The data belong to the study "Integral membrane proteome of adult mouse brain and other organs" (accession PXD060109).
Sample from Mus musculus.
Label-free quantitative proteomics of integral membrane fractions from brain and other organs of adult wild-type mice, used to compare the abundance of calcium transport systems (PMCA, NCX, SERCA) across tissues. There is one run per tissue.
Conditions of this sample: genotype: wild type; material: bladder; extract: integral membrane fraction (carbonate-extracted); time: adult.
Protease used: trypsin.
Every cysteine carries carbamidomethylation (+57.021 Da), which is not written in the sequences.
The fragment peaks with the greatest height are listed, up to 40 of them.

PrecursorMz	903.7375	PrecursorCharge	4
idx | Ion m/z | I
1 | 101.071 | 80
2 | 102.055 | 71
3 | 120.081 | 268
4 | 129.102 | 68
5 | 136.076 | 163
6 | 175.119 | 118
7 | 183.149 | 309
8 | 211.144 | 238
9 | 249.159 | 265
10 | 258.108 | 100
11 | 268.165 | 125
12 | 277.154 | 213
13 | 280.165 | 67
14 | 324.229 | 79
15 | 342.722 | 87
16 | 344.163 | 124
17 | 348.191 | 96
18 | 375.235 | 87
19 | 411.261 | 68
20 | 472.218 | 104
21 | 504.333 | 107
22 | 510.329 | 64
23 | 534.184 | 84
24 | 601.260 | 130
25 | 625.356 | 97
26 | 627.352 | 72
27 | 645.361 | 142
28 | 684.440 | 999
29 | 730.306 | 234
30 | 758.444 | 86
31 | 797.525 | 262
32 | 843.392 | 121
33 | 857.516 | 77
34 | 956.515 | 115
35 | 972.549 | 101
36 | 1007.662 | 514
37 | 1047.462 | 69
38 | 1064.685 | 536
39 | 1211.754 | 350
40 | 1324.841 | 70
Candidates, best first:
- YIAPTVLVDVQETEPVM[Oxidation]QEEIFGPILPLVTVR (probable)
Modifications: oxidation on M17; Elemental formula: C166H267N37O50S; Monoisotopic mass: 3610.9208 Da; Precursor mass error: +0.0 ppm; Explained intensity: 90%; Bonds covered: 14 of 31; Neutral mass: 3610.921 Da; Residues whose order the peaks leave open: Y1-I2, P4-V6, V10-E20, P24-I25, P27-V29, T30-V31
Assignments: y1 175.119, y3 375.235, y6 684.440, y6^2 342.722, y7 797.525, y9 1007.662, y9^2 504.333, y10 1064.685, y11 1211.754, y12 1324.841, b2 277.154, b3 348.191, b6 645.361, b7 758.444, b8 857.516, b9 972.549, b6-H2O 627.352, a2 249.159, int PI-CO 183.149, int PI 211.144, int QE 258.108, int GPI 268.165, int PIL 324.229, int PVM[Oxidation] 344.163, int PTVL 411.261, int PTVLV 510.329, int M[Oxidation]QEE 534.184, int PTVLVD 625.356, int PVM[Oxidation]QEE 730.306, imm(Q) 101.071, imm(E) 102.055, imm(F) 120.081, imm(Y) 136.076